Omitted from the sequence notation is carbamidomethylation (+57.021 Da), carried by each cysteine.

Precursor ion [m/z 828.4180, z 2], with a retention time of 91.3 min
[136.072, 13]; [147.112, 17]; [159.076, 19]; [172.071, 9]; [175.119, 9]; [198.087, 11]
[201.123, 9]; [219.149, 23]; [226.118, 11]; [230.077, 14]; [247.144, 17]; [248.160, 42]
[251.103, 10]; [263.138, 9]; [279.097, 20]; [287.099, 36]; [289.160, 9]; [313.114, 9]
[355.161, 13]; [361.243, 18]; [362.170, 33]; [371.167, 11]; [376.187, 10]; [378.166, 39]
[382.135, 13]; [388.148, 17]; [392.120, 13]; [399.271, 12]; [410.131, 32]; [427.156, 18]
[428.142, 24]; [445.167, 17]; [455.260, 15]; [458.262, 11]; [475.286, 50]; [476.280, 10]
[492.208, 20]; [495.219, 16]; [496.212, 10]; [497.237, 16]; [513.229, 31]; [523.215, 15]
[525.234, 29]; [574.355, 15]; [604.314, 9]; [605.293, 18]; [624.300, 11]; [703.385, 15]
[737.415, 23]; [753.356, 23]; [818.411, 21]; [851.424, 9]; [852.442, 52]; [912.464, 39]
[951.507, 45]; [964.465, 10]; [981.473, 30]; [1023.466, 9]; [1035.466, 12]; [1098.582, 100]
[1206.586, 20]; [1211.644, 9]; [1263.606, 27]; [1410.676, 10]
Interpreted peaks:
ion	m/z
y9	1098.582
y7	852.442
y4	475.286
y8	951.507
y2	248.160
internal VDY	378.166
internal GND	287.099
internal FVD	362.170
internal FVDY	525.234
b5-NH3	428.142
y6	737.415
internal DYVN	492.208
b2	159.076
b5-H2O	427.156
y3	361.243
b5	445.167
internal TGND	388.148
y1	147.112
y5	574.355
b3-H2O	198.087
y4-NH3	458.262
internal DIF	376.187
b4-NH3	313.114
Hits:
#1 GTGNDIFVDYVNITK - 0.99
PTMs: none | Elemental formula: C74H114N18O25 | Monoisotopic mass: 1654.8203 Da | Precursor error: +0.7 ppm | Intensity explained: 51% | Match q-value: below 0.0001

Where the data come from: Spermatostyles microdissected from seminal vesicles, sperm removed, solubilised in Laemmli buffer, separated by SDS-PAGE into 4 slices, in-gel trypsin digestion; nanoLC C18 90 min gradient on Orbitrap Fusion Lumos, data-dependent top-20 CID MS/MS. Sample details: organism: Cuerna striata; material: spermatostyles (pooled from several males); extract: SDS-PAGE gel slice, in-gel tryptic digest; fraction: gel slice 2. Proteins were digested with trypsin. MS/MS acquired on Orbitrap Fusion Lumos.